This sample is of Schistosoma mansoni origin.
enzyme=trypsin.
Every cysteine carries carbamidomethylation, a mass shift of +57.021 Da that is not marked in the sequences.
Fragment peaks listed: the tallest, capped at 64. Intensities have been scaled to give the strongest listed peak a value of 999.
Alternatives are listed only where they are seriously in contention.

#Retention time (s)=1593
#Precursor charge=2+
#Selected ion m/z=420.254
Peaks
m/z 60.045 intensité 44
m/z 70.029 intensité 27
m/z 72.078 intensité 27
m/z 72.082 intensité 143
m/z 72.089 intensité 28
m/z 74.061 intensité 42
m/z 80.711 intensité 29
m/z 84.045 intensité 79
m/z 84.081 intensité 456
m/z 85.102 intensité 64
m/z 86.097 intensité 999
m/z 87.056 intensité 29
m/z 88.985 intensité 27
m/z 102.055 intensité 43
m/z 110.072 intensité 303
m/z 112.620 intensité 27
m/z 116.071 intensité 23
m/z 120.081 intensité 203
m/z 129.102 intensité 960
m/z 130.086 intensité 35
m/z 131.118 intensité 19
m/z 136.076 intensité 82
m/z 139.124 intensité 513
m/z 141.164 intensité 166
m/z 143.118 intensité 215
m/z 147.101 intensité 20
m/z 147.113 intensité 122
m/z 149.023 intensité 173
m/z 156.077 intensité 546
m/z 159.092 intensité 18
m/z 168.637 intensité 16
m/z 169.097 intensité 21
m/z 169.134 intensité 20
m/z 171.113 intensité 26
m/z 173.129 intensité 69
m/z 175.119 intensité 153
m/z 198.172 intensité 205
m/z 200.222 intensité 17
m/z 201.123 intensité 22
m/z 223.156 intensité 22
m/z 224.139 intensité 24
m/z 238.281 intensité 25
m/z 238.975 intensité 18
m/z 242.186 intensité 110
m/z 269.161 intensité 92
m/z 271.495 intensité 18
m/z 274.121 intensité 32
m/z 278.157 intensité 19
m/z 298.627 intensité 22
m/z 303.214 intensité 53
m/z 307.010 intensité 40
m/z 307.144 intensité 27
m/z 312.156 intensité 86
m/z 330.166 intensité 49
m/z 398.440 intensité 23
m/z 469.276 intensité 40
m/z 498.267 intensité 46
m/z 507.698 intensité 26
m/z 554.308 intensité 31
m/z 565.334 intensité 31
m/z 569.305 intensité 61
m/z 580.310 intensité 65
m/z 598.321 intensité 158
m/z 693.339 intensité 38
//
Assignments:
y1	156.077
y2	269.161
y4	469.276
y5	598.321
b2	242.186
y5-18	580.310
int. ESL-18	312.156
int. ESL	330.166
S immonium	60.045
E-18 immonium	84.045
K-17 immonium	84.081
L/I immonium	86.097
E immonium	102.055
H immonium	110.072
Candidates, best first:
- LKESLIH (confidence 85%)
Modifications: none | Calculated mass: 838.4913 Da | Share of listed intensity explained: 43% | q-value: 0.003 | Observed mass: 838.493 Da